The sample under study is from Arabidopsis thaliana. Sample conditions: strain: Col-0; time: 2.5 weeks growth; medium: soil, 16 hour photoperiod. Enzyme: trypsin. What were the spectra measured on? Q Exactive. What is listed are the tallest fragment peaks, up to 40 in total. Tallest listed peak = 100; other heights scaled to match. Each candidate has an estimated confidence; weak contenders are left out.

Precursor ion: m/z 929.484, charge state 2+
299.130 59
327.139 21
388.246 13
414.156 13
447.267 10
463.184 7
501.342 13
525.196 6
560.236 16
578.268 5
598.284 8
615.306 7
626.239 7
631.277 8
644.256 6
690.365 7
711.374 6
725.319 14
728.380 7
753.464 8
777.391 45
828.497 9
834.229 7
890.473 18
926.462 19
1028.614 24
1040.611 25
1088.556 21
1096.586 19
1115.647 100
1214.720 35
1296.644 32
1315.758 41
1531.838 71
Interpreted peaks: y11 at 1115.647, y15 at 1531.838, y13 at 1315.758, y12 at 1214.720, y10 at 1028.614, b2 at 327.139, b6-18 at 725.319, y5 at 501.342, y8 at 828.497, b4-18 at 525.196, b5 at 644.256
Candidate sequences:
1. YYSETVSSLNNVLAKLG (fairly high, 90%)
Molecular formula: C83H132N20O28; Monoisotopic mass: 1856.9520 Da; Share of listed intensity explained: 48%; Backbone bonds with an ion: 7 of 16; Measured neutral mass: 1856.953 Da
Likely also present: APDFEAEAVFDQEFIK/2 at m/z 928.44, with b5 at 560.236, b6 at 631.277, y7 at 926.462, y11 at 1296.644